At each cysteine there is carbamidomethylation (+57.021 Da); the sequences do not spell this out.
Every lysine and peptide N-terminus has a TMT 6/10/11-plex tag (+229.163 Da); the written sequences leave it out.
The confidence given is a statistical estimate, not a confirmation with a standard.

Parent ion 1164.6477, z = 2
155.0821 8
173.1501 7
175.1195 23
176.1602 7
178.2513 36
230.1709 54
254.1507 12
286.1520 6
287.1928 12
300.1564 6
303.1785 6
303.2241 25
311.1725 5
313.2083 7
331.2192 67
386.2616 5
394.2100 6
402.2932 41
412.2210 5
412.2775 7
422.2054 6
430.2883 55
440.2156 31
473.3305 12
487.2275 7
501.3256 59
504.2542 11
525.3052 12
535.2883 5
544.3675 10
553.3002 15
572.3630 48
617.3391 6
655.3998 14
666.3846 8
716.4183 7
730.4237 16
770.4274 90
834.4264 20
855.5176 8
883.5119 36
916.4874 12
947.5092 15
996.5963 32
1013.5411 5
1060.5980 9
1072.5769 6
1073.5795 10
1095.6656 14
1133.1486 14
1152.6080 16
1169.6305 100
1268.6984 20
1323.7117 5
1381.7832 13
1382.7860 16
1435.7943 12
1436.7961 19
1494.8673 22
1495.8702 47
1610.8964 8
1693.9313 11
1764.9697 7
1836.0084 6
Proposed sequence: TVAAM[Oxidation]DLLVPGVGEIIGGSQR
ID confidence: 99%
Runners-up: -
PTMs: oxidation on M5 | Calculated mass: 2327.2722 Da | Intensity explained: 79% | Bonds covered: 15 of 20 | Organism: Desulfitobacterium hafniense | Order taken from the database: M5-D6, G11-V12, G13-E14, G17-S19
Peaks accounted for:
y1: 175.12
y2: 303.18
y5: 504.25
y6: 617.34
y7: 730.42
y9: 916.49
y11: 1072.58
y12: 1169.63
y13: 1268.70
y14: 1381.78
y15: 1494.87
b1: 331.22
b2: 430.29
b3: 501.33
b4: 572.36
b6: 834.43
b7: 947.51
b8: 1060.60
y2-NH3: 286.15
y5-NH3: 487.23
y12-NH3: 1152.61
b2-H2O: 412.28
b5-CH4SO: 655.40
b6-CH4SO: 770.43
b7-CH4SO: 883.51
b8-CH4SO: 996.60
b9-CH4SO: 1095.67
b15-H2O: 1693.93
a1: 303.22
a2: 402.29
a3: 473.33
a4: 544.37
int(PG): 155.08
int(VPG): 254.15
int(GEI): 300.16
int(PGVG): 311.17
int(PGVGE): 440.22
int(PGVGEI): 553.30
intact tag: 230.17
y14 isotope: 1382.79

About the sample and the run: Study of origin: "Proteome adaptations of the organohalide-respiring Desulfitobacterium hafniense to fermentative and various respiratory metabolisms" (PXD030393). Sample: Desulfitobacterium hafniense DCB-2. Experimental condition: strain: DCB-2; material: cells; extract: OFF-Gel peptide fraction; fraction: 01. The proteins were cleaved with trypsin. Spectra were recorded on Orbitrap Fusion Lumos using HCD fragmentation.